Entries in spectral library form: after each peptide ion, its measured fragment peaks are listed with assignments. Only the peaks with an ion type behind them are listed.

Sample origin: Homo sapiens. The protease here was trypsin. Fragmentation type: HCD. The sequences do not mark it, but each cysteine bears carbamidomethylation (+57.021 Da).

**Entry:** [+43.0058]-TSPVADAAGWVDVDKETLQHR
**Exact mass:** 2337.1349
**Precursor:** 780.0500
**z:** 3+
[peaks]
169.133 [100.0] (internal PV-CO);
175.119 [44.5] (y1);
185.091 [9.6] (internal SP);
197.128 [55.7] (internal PV);
214.082 [28.8] (b2-H2O);
244.107 [12.3] (internal GW);
258.107 [10.8] (internal ADA);
266.149 [9.6] (internal SPV-H2O);
268.164 [21.4] (internal PVA);
284.160 [7.3] (internal SPV);
286.141 [8.5] (internal VAD);
311.136 [6.8] (b3-H2O);
312.179 [19.1] (y2);
315.129 [4.8] (internal DAAG);
329.145 [8.7] (b3);
383.191 [37.1] (internal PVAD);
428.214 [8.1] (b4);
440.234 [22.5] (y3);
454.232 [10.0] (internal PVADA);
563.298 [9.3] (y9++);
654.365 [30.7] (y5);
670.353 [10.6] (y11++);
670.851 [12.0] (y11++ iso1);
763.390 [10.4] (y12++);
783.411 [34.3] (y6);
791.905 [31.9] (y13++);
827.413 [20.9] (y14++);
862.937 [33.3] (y15++);
911.508 [47.2] (y7);
920.451 [47.5] (y16++);
947.457 [6.3] (y17-NH3++);
955.974 [69.1] (y17++);
1005.497 [11.7] (y18++);
1026.529 [47.6] (y8);
1125.612 [21.7] (y9);
1240.626 [55.4] (y10);
1339.683 [38.7] (y11);
1582.779 [19.9] (y13)
Confidence: confident, 99%

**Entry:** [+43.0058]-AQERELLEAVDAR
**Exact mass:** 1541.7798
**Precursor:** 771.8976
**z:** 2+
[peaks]
112.087 [1.2] (imm. R-NH3);
115.050 [1.1] (b1);
158.092 [4.4] (y1-NH3);
175.119 [13.1] (y1);
229.130 [4.7] (y2-NH3);
246.156 [100.0] (y2);
361.182 [2.8] (y3);
460.248 [1.1] (y4);
531.289 [6.2] (y5);
586.319 [3.2] (y10++);
640.268 [2.8] (b5-NH3);
660.327 [4.7] (y6);
753.350 [1.1] (b6-NH3);
763.383 [48.1] (p-NH3++);
886.494 [3.6] (y8);
995.467 [3.0] (b8-NH3);
1012.501 [4.2] (b8);
1015.531 [4.9] (y9);
1066.506 [2.6] (b9-NH3);
1083.525 [1.6] (b9);
1165.579 [1.0] (b10-NH3);
1182.599 [3.0] (b10);
1280.611 [21.1] (b11-NH3);
1297.643 [8.3] (b11)
Confidence: confident, 99%